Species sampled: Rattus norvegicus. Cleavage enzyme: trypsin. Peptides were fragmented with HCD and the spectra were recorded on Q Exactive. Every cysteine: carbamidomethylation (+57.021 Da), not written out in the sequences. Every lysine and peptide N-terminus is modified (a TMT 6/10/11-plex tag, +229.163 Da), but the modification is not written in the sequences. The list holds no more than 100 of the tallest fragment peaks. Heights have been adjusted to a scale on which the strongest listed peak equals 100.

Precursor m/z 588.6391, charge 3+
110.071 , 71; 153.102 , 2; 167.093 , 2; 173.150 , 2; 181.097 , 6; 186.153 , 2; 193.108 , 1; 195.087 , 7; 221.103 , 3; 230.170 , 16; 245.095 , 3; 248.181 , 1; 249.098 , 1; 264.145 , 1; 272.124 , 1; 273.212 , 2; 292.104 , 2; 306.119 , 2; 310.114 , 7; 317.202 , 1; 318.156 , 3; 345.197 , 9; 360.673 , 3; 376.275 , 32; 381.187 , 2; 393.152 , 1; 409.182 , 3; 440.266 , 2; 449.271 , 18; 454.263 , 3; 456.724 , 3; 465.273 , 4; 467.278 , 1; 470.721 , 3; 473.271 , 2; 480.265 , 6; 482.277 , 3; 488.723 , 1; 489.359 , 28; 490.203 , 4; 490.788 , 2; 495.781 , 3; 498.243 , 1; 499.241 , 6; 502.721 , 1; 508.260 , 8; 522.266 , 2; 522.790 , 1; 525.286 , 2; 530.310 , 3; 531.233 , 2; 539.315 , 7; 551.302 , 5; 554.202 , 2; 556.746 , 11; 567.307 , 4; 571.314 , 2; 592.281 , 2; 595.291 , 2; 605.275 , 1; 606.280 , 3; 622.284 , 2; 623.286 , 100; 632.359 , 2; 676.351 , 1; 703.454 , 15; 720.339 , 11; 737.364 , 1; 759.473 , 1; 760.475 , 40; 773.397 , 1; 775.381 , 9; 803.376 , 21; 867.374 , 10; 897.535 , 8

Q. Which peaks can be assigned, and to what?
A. 376.275: y1, 489.359: y2, 703.454: y4, 760.475: y5, 897.535: y6, 449.271: y6(2+), 522.790: y7(2+), 571.314: y8(2+), 345.197: b1, 508.260: b2, 623.286: b3, 720.339: b4, 867.374: b5, 502.721: b6(2+), 531.233: b7(2+), 440.266: y6-H2O(2+), 490.788: y7-CH4SO(2+), 539.315: y8-CH4SO(2+), 605.275: b3-H2O, 803.376: b5-CH4SO, 317.202: a1, 480.265: a2, 595.291: a3, 567.307: precursor-CH4SO(3+), 167.093: int HG-CO, 195.087: int HG, 245.095: int PM(+15.99), 272.124: int GDV, 310.114: int HGD, 409.182: int HGDV, 554.202: int PM(+15.99)HGD, 110.071: immonium H, 230.170: cleaved tag

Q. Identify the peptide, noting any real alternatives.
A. DYDPM(+15.99)HGDVIK, probability 0.99

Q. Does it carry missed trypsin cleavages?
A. None.

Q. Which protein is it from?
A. Tyrosine-protein kinase Lyn (Lyn, Q07014), residues 171 to 181.